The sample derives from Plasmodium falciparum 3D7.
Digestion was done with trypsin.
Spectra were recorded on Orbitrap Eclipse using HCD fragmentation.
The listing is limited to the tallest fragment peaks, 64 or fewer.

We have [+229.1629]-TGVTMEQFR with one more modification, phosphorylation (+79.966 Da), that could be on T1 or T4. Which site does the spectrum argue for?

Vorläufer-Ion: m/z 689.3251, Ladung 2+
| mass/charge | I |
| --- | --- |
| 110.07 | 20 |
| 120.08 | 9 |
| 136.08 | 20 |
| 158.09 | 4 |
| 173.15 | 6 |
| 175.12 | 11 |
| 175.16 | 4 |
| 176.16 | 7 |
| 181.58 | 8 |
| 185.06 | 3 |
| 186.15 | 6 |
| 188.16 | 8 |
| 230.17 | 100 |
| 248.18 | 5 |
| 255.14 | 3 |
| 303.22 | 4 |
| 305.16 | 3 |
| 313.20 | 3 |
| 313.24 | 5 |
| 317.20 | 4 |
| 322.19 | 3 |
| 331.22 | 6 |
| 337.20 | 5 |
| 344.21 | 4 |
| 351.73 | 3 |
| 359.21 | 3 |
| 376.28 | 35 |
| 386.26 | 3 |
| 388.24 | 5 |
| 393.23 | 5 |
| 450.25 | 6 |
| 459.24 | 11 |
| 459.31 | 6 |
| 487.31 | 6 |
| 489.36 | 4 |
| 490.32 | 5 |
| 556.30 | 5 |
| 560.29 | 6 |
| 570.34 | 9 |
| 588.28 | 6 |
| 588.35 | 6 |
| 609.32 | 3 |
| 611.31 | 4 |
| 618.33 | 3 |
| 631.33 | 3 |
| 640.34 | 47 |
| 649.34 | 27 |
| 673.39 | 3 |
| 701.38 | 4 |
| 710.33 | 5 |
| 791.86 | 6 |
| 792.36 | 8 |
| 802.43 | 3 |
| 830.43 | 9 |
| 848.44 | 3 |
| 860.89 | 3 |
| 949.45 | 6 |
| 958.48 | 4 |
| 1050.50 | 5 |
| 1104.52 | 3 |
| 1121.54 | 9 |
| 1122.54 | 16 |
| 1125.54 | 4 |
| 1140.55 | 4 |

The site turns out to be T4: [+229.1629]-TGVT[+79.9663]MEQFR. On the basis of b1 at 331.22, b2 at 388.24 and b3 at 487.31, the site that fits is T4, not T1.

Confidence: 0.99
Matched peaks:
230.17 cleaved tag
640.34 prec-98^2+
175.12 y1
120.08 immonium F
570.34 b4-98
830.43 b6-98
487.31 b3
450.25 y3
331.22 b1
459.31 a3
949.45 y8-98
388.24 b2
710.33 y5
958.48 b7-98
158.09 y1-17
701.38 b5-98
303.22 a1
305.16 y2-17
322.19 y2